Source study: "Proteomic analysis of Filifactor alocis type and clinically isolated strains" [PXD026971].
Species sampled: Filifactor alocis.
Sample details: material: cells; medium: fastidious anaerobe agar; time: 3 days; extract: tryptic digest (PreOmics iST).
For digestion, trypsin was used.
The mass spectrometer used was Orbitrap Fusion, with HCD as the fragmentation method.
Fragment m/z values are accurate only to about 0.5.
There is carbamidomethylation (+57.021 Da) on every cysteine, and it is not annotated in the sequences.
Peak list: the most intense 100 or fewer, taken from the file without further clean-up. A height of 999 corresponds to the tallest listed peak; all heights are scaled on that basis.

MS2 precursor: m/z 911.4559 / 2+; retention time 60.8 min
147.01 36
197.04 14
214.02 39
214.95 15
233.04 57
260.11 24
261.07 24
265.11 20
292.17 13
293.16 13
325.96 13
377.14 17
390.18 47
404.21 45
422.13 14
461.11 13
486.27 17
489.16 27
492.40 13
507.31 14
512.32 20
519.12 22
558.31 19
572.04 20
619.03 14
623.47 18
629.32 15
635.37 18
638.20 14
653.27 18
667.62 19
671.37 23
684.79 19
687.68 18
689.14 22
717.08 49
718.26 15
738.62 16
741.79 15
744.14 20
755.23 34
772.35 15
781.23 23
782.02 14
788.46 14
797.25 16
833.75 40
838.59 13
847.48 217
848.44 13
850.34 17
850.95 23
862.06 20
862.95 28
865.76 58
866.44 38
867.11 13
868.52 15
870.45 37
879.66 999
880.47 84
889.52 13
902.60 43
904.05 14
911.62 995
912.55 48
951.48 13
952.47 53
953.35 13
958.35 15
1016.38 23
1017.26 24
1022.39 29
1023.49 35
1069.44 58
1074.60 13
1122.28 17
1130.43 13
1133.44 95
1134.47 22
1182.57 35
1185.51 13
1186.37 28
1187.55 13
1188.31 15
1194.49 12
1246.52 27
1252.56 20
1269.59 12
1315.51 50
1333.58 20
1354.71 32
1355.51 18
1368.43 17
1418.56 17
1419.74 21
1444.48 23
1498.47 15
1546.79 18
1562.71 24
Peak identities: 147.01 y1, 260.11 y2, 404.21 y4, 519.12 y5, 781.23 y7, 1133.44 y10, 1246.52 y11, 1333.58 y12, 717.08 y13^2, 261.07 b2, 390.18 b3, 489.16 b4, 689.14 b6, 1562.71 b14, 1315.51 y12-H2O, 671.37 b6-H2O, 1023.49 b9-H2O, 233.04 a2, 902.60 prec-H2O^2, 1134.47 y10+i
Top hit: M[Oxidation]IEVSIPVRM[Oxidation]DDGSLK
Match probability: 98%
Precursor error: -2.2 ppm
Matched intensity: 16%
Bonds covered: 10 of 15
Organism: Filifactor alocis
Stretches of unproven order: M1-I2, P7-R9, M10-D11, G13-S14